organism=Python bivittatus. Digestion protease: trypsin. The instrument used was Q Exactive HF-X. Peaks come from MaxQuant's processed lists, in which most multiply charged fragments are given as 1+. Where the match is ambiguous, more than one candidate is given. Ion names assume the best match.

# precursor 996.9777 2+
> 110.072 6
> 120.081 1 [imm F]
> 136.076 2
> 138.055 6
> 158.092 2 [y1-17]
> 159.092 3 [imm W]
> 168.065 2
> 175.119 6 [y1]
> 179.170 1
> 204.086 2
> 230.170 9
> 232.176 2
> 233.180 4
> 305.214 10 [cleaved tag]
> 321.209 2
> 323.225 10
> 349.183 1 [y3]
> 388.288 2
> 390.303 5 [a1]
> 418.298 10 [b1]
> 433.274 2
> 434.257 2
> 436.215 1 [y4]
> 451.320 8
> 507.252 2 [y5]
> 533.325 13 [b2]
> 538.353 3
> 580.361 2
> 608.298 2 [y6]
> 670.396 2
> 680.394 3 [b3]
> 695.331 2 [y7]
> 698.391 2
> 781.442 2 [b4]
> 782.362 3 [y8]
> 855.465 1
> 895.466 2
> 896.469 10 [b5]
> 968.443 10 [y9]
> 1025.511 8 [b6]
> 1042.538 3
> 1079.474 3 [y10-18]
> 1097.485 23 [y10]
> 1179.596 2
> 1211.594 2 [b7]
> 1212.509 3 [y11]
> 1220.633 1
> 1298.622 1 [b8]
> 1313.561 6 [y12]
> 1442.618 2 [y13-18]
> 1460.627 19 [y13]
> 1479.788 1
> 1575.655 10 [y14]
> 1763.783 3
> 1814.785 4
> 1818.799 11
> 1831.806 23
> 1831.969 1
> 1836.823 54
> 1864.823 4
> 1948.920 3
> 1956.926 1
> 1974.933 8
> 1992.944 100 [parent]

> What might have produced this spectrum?
[TMTpro]-LDFTDEWSSTASSSR (99%)

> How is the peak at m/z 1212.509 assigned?
At m/z 1212.509: y11, corresponding to the last 11 residues (DEWSSTASSSR), charge 1+.

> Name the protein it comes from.
DDB1- and CUL4-associated factor 6 (DCAF6, A0A9F2WH73), residues 540 to 554.